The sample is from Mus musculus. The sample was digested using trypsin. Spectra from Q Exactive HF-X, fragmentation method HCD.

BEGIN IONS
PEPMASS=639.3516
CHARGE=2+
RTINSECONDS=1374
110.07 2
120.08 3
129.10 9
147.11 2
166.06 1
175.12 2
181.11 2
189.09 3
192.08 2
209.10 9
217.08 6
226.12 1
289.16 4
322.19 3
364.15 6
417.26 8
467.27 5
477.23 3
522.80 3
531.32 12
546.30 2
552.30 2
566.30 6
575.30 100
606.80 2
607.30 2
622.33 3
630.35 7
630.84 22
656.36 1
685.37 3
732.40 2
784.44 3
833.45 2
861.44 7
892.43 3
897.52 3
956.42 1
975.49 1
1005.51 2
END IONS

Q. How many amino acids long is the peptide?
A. 10 amino acid residues.

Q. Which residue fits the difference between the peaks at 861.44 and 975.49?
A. For a gap of 114.05, the match is asparagine (N), with residue mass 114.04.

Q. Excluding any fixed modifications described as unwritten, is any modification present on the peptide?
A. None to report.

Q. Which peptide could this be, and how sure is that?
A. SEFLVRENRK
Estimated confidence: almost certain

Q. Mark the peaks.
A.
147.11,y1 +K
417.26,y3 +NR
546.30,y4 +E
531.32,y8 2+
217.08,b2 +SE
364.15,b3 +F
477.23,b4 +L
732.40,b6 +VR
861.44,b7 +E
975.49,b8 +N
566.30,b9 2+ +R
129.10,y1-H2O
685.37,y5-NH3
784.44,y6-NH3
897.52,y7-NH3
522.80,y8-NH3 2+
189.09,a2
833.45,a7
630.35,p-H2O 2+
630.84,p-NH3 2+
120.08,immonium F

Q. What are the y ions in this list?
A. y1, y3, y4 and y8.

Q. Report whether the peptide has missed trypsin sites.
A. 2, on the C-terminal side of R6 and R9.